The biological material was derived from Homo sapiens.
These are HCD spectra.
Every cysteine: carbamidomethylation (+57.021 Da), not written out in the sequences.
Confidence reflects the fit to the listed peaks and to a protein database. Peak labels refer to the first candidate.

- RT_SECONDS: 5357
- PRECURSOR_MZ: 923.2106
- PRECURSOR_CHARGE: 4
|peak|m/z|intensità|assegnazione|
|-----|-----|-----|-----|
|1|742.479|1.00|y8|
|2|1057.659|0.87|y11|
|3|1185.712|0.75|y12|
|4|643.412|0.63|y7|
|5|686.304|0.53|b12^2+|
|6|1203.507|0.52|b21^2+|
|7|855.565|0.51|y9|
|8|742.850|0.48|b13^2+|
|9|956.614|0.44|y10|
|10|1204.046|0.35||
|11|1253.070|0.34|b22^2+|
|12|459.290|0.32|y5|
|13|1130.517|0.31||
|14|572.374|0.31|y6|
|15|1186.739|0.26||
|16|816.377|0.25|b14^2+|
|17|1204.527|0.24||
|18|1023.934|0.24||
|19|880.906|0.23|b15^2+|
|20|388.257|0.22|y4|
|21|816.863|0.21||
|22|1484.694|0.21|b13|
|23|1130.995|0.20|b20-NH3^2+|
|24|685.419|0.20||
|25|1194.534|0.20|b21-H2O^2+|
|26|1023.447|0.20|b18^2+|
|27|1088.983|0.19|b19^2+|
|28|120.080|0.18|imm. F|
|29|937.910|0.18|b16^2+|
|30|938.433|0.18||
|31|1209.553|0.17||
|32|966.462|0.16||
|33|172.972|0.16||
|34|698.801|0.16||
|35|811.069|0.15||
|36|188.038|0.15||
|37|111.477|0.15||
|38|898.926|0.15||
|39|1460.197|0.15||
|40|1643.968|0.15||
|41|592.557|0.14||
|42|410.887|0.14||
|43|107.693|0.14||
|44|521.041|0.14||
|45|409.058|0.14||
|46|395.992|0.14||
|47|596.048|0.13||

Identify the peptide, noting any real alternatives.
{"GM[Oxidation]KPHDIFEANDLFENGNMTQVQTTLVALAGLAK": "very high"}

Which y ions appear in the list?
y4, y5, y6, y7, y8, y9, y10, y11 and y12.

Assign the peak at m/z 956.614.
You are looking at y10 at m/z 956.614, which corresponds to the last 10 residues (TLVALAGLAK), charge 1+.

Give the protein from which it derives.
Calponin-3 (CNN3, Q15417), residues 97 to 130.

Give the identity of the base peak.
The ion observed at m/z 742.479 is y8. It represents the last 8 residues (VALAGLAK), charge 1+.